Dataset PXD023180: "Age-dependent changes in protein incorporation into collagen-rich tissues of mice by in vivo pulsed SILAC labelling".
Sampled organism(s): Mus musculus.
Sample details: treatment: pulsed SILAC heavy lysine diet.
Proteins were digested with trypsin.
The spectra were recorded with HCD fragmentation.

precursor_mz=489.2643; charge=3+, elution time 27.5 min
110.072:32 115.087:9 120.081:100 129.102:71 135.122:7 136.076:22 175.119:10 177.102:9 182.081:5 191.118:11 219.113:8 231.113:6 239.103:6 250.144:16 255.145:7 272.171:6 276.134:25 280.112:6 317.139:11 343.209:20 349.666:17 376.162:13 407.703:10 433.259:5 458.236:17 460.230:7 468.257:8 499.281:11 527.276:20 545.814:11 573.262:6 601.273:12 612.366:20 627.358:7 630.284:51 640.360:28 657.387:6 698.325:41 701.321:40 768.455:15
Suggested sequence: RC(cam)PILKPPQHGY (confidence 0.99)
Modifications: carbamidomethylation on C2
Formula: C66H104N20O16S
Calculated mass: 1464.7660 Da
Precursor error: +3.5 ppm
Backbone bonds with an ion: 8 of 11
From protein: Sushi repeat-containing protein SRPX2 (Srpx2, Q8R054)
Protein's organism: Mus musculus
Termini: one end was not made by the enzyme
Peak identities: y1 +Y (182.081), y2 +G (239.103), y3 +H (376.162), y5 +PQ (601.273), y6 +P (698.325), y6^2+ (349.666), b2 +RC(cam) (317.139), b4 +PI (527.276), b5 +L (640.360), b6 +K (768.455), b7^2+ +P (433.259), b9^2+ +PQ (545.814), a4 (499.281), a5 (612.366), internal PPQH (460.230), immonium H (110.072), immonium Y (136.076)